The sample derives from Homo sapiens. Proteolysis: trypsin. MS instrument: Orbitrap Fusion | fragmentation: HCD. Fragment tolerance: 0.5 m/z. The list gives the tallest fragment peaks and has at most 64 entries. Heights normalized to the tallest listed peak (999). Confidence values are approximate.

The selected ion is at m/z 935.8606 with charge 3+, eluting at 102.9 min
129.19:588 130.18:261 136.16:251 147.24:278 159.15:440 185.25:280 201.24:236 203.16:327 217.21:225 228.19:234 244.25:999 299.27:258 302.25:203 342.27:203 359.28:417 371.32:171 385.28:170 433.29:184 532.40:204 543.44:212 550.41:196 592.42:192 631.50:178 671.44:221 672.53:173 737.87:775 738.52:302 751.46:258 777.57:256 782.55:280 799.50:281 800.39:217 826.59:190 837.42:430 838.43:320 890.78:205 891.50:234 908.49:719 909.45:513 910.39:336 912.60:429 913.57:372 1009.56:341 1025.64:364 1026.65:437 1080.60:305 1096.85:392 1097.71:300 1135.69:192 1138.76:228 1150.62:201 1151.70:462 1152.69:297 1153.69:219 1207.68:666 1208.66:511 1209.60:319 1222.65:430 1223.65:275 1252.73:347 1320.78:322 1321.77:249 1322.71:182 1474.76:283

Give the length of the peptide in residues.
27 amino acid residues.

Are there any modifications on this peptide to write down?
The answer is no.

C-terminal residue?
It is lysine (K).

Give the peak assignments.
y1: 147.24
y2: 244.25
y3: 359.28
y5: 543.44
y6: 671.44
y7: 799.50
y8: 912.60
y9: 1025.64
y10: 1138.76
y11: 1252.73
y17^2+: 890.78
b3: 299.27
b10: 1026.65
b16^2+: 777.57
y1-H2O: 129.19
y3-NH3: 342.27
y7-NH3: 782.55

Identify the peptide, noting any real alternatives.
LKGVEEGTVLSVGGQVNLLIQQAIDPK - very high, 99%

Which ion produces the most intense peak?
The annotation at m/z 244.25 is y2, which stands for the last 2 residues (PK), charge 1+.

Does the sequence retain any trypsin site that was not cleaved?
1 skipped, after K2.